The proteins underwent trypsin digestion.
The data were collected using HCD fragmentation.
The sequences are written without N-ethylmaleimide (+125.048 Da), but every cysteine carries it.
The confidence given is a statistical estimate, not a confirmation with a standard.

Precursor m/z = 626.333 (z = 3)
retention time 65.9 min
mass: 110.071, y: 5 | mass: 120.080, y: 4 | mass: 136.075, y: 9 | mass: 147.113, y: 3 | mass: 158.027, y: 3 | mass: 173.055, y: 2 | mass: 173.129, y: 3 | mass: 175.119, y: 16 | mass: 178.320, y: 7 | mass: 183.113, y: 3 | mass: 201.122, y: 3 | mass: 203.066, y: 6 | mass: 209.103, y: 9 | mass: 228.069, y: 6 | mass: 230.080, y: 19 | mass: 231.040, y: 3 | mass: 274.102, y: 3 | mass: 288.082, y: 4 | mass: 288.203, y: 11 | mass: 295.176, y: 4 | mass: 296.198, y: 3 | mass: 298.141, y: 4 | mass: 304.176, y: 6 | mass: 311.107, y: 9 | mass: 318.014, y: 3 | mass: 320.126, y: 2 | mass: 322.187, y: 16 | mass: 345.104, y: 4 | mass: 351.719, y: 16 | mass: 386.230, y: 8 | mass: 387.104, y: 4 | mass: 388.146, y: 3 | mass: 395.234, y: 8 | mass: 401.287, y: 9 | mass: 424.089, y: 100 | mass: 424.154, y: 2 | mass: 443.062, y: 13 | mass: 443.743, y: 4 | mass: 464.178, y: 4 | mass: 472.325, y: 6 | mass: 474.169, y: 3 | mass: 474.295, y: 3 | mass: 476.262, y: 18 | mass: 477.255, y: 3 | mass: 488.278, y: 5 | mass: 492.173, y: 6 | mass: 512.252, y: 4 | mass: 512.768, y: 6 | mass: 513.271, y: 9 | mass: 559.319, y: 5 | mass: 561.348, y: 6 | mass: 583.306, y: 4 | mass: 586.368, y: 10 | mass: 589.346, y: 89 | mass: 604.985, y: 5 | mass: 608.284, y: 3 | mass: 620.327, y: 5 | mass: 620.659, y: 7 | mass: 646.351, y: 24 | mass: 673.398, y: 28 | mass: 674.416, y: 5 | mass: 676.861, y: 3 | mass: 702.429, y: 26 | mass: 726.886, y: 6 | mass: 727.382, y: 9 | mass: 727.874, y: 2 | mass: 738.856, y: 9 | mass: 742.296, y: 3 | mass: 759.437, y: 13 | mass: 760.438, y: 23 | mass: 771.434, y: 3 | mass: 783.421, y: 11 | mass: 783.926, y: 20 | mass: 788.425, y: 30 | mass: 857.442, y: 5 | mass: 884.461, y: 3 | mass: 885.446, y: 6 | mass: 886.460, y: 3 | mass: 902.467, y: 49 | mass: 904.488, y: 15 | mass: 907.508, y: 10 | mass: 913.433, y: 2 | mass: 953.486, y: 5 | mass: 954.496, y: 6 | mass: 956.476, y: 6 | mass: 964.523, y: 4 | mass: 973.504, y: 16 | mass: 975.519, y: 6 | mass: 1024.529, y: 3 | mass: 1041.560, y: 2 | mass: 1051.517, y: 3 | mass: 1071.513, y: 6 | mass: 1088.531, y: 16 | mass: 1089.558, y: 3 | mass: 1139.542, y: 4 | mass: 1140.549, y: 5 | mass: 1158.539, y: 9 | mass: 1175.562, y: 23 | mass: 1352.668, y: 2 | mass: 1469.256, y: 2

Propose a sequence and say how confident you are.
HALPGLLSDANDSNALIR
Estimated probability: 0.99

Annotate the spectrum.
110.071 H immonium, 173.129 LS-CO internal, 175.119 y1, 183.113 LS-H2O internal, 201.122 LS internal, 203.066 SD internal, 209.103 b2, 274.102 SDA internal, 288.203 y2, 295.176 b6++, 304.176 b3-H2O, 322.187 b3, 351.719 b7++, 386.230 b8-H2O++, 388.146 SDAN internal, 395.234 b8++, 401.287 y3, 443.743 b9-H2O++, 472.325 y4, 476.262 b5, 561.348 a6, 583.306 PGLLSD internal, 586.368 y5, 589.346 b6, 620.327 precursor-H2O+++, 620.659 precursor-NH3+++, 673.398 y6, 702.429 b7, 738.856 b15++, 788.425 y7, 884.461 y8-H2O, 885.446 y8-NH3, 902.467 y8, 904.488 b9, 956.476 y9-NH3, 973.504 y9, 975.519 b10, 1071.513 y10-NH3, 1088.531 y10, 1089.558 b11, 1158.539 y11-NH3, 1175.562 y11

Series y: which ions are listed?
y1, y2, y3, y4, y5, y6, y7, y8, y9, y10 and y11.